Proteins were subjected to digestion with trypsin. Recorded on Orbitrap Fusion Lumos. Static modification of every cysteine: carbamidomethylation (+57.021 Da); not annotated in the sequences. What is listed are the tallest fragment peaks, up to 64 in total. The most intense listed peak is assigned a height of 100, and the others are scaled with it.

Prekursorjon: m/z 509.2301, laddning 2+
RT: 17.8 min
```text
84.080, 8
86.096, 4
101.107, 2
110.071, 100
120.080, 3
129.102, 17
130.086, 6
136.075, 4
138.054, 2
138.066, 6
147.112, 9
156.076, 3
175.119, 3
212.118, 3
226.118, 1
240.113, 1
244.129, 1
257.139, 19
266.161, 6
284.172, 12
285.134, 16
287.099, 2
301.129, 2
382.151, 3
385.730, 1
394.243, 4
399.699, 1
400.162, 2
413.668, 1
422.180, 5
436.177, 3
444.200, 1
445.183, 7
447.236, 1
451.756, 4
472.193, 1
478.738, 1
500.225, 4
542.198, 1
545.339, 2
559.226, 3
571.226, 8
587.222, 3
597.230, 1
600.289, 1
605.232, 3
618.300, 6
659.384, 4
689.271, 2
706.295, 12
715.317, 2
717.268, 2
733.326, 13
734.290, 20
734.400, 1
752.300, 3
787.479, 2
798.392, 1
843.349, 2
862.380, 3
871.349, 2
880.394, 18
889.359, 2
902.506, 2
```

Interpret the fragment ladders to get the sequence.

With a charge of 2+, the precursor at m/z 509.2301 amounts to 1016.446 Da as a neutral molecule.

The y series is read from the C-terminus and starts from water plus a proton (19.018):
y1 147.112: +128.094 = K
y2 284.172: +137.060 = H
y3 447.236: +163.064 = Y
y5 618.300: +171.064 = a gap consistent with G + N
y6 733.326: +115.026 = D
y7 880.394: +147.068 = F
Beyond the last y ion, up to the whole peptide (MH+): 137.06 = H

b ladder, read from the N-terminal end, beginning with a proton (1.007):
b2 285.134: +284.127 = a gap consistent with F + H
b3 400.162: +115.028 = D
b5 571.226: +171.064 = a gap consistent with G + N
b6 734.290: +163.064 = Y
b7 871.349: +137.059 = H
From the final b ion to the whole peptide (MH+ minus water): 128.09 = K

Reading, N- to C-terminus: HFD{171.064}YHK (unresolved stretches are given as masses).

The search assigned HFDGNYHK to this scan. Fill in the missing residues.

- GN: calculated 171.064, observed 171.064
Whole peptide: calculated 1016.446 Da, measured 1016.446.

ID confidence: 0.99
Marked peaks:
imm. H 110.071
b6 734.290
a2 257.139
y7 880.394
y1-H2O 129.102
b2 285.134
y6 733.326
y2 284.172
a6 706.295
y1 147.112
imm. K-NH3 84.080
b5 571.226
y5 618.300
y2-H2O 266.161
y1-NH3 130.086
imm. Y 136.075
precursor-H2O 2+ 500.225
b3-H2O 382.151
y7-H2O 862.380
imm. F 120.080
b7 2+ 436.177
int. YH 301.129
b7 871.349
b3 400.162
y6-H2O 715.317
a7 843.349
b6-NH3 717.268
int. DGN 287.099
imm. K 101.107
y3 447.236
int. GNYH 472.193